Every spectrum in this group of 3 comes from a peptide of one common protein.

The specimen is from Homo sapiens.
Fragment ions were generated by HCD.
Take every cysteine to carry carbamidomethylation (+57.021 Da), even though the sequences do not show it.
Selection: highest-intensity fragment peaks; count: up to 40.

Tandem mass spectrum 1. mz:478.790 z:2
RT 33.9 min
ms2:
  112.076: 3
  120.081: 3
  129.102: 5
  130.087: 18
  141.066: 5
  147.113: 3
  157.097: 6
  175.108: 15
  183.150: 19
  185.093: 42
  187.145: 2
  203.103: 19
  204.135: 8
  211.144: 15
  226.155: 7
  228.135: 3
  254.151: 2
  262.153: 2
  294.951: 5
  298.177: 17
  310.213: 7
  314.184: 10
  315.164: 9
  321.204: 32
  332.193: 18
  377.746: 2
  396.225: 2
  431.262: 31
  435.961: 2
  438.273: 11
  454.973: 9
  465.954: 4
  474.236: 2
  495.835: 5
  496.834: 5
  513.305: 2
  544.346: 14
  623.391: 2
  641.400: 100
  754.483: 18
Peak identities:
y1: 147.113
y2: 204.135
y3: 332.193
y4: 431.262
y5: 544.346
y6: 641.400
y6^2: 321.204
y7: 754.483
y7^2: 377.746
b2: 203.103
y1-H2O: 129.102
y1-NH3: 130.087
y3-H2O: 314.184
y3-NH3: 315.164
b2-H2O: 185.093
b3-H2O: 298.177
a2: 175.108
internal LP-CO: 183.150
internal LP: 211.144
internal VQ: 228.135
internal PIV: 310.213
internal PIVQ: 438.273
Best candidate: TTLPIVQGK
P(correct): 0.90
Other candidates: nothing close

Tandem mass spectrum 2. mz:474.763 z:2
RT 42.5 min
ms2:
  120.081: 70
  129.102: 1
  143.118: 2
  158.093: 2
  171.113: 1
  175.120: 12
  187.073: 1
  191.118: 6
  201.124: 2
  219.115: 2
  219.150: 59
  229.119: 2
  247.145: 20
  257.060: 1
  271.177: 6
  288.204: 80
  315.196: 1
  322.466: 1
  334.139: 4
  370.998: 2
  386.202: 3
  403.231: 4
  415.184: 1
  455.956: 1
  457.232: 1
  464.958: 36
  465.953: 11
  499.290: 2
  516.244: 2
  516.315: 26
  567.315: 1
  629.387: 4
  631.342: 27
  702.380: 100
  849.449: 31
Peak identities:
y1: 175.120
y2: 288.204
y3: 403.231
y4: 516.315
y5: 631.342
y6: 702.380
y7: 849.449
b2: 247.145
y1-NH3: 158.093
y2-NH3: 271.177
y3-NH3: 386.202
y4-NH3: 499.290
a2: 219.150
internal AD: 187.073
internal FA-CO: 191.118
internal DL-CO: 201.124
internal FA: 219.115
internal DL: 229.119
internal FAD: 334.139
internal ADLD: 415.184
internal DLDL: 457.232
imm. F: 120.081
Best candidate: VFADLDLR
P(correct): 0.99
Other candidates: nothing close

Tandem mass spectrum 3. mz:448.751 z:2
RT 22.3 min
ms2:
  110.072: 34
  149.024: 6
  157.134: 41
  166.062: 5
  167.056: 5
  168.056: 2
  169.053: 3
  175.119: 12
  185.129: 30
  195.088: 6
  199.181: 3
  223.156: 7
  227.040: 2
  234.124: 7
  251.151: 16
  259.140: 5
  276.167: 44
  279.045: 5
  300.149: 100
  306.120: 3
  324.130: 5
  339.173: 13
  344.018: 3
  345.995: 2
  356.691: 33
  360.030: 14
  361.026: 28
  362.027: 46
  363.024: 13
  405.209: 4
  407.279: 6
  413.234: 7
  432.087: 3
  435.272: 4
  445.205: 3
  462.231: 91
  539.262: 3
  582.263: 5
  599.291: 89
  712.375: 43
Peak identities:
y1: 175.119
y2: 276.167
y3: 405.209
y4: 462.231
y5: 599.291
y5^2: 300.149
y6: 712.375
y6^2: 356.691
y7^2: 413.234
b2: 185.129
b4: 435.272
y2-NH3: 259.140
y4-NH3: 445.205
y5-NH3: 582.263
a2: 157.134
a4: 407.279
internal HG: 195.088
internal LH-CO: 223.156
internal LH: 251.151
internal HGE-H2O: 306.120
internal HGE: 324.130
imm. H: 110.072
Best candidate: ALLHGETR
P(correct): 0.99
Other candidates: nothing close

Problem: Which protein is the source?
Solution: Ribonuclease P protein subunit p30 (RPP30, P78346).

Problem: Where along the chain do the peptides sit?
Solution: VFADLDLR (3-10), TTLPIVQGK (59-67), ALLHGETR (228-235).

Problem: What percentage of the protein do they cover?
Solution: 25 of the 268 residues, or 9%.